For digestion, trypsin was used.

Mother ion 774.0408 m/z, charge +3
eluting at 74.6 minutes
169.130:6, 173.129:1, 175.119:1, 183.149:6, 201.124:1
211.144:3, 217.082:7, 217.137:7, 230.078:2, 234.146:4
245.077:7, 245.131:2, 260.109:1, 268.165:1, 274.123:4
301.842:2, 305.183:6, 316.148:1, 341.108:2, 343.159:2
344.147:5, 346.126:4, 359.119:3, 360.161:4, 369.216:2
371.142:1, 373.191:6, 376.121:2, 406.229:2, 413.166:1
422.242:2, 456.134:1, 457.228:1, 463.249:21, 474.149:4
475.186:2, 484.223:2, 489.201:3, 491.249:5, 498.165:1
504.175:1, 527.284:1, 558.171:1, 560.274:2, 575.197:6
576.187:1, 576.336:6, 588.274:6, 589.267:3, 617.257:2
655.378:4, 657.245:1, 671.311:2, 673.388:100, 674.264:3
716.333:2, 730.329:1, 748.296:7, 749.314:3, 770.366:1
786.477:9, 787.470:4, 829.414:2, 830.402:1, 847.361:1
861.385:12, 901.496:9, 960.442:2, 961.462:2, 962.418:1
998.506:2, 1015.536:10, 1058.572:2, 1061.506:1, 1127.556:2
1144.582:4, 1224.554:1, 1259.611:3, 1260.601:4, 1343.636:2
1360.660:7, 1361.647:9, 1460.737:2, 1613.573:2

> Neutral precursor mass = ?
Multiplying (m/z − 1.00728) by 3 gives a neutral mass of 2319.101 Da.

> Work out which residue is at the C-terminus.
K = lysine.

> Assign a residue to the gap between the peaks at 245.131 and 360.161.
A difference of 115.030 is observed; it matches aspartate (D), residue mass 115.027.

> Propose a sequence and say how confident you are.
{"LMDEVC[Carbamidomethyl]IVTDENDLPIGTASK": "secure"}

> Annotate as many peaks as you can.
234.146 y2; 305.183 y3; 406.229 y4; 463.249 y5; 576.336 y6; 673.388 y7; 786.477 y8; 901.496 y9; 1015.536 y10; 1144.582 y11; 1259.611 y12; 1360.660 y13; 245.131 b2; 360.161 b3; 489.201 b4; 588.274 b5; 748.296 b6; 861.385 b7; 960.442 b8; 1061.506 b9; 655.378 y7-H2O; 998.506 y10-NH3; 1127.556 y11-NH3; 1343.636 y13-NH3; 217.137 a2; 560.274 a5; 173.129 internal-VT-CO; 183.149 internal-LP-CO; 201.124 internal-VT; 211.144 internal-LP; 217.082 internal-TD; 230.078 internal-ND; 245.077 internal-DE; 260.109 internal-VC[Carbamidomethyl]; 268.165 internal-PIG; 274.123 internal-C[Carbamidomethyl]I; 316.148 internal-VTD; 341.108 internal-DEN-H2O; 343.159 internal-NDL; 344.147 internal-DEV; 346.126 internal-TDE; 359.119 internal-DEN; 369.216 internal-PIGT; 373.191 internal-VC[Carbamidomethyl]I; 474.149 internal-DEND; 475.186 internal-MDEV; 504.175 internal-DEVC[Carbamidomethyl]; 527.284 internal-PIGTAS

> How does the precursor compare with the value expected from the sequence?
Calculated m/z 774.0397 implies an error of +1.4 ppm.

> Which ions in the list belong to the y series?
y2, y3, y4, y5, y6, y7, y8, y9, y10, y11, y12 and y13.

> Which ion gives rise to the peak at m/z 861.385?
At m/z 861.385: b7, corresponding to the first 7 residues (LMDEVCI), charge 1+.